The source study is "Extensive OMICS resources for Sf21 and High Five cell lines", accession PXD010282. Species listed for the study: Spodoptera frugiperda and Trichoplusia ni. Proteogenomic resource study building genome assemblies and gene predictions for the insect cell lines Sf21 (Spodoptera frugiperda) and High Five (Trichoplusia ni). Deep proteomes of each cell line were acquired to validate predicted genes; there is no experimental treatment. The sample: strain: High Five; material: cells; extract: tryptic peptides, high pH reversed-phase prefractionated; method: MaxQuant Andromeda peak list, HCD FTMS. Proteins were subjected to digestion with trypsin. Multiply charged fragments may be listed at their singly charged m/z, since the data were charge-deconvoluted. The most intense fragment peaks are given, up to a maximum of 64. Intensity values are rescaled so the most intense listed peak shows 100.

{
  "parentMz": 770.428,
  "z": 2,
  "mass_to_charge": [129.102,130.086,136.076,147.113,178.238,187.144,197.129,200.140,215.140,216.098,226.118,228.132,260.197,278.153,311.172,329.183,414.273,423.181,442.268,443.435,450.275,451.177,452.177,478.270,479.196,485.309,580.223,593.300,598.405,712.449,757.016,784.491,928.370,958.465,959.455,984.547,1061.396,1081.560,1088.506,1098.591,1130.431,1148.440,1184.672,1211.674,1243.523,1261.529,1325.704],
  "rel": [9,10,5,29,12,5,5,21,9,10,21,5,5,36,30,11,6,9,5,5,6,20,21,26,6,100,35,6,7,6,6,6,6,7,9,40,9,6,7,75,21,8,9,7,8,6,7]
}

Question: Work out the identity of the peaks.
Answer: 147.113: y1+ +K, 260.197: y2+ +I, 485.309: y4+ +PQ, 984.547: y9+, 1098.591: y10+ +N, 1211.674: y11+ +I, 215.140: b2+ +LT, 329.183: b3+ +N, 442.268: b4+ +I, 129.102: y1-H2O+, 130.086: y1-NH3+, 1081.560: y10-NH3+, 197.129: b2-H2O+, 311.172: b3-H2O+, 187.144: a2+, 414.273: a4+, 216.098: TN internal, 226.118: PQ internal

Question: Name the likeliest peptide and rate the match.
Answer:
1) LTNINSNANLPQIK (very strong)

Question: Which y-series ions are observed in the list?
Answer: y1, y2, y4, y9, y10 and y11.

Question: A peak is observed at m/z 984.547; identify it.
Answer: m/z 984.547 is due to y9+, that is, the last 9 residues (SNANLPQIK), charge 1+.

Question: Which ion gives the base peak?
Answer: Assignment for m/z 485.309: y4+, i.e. the last 4 residues (PQIK), charge 1+.

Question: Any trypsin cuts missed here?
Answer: No, none.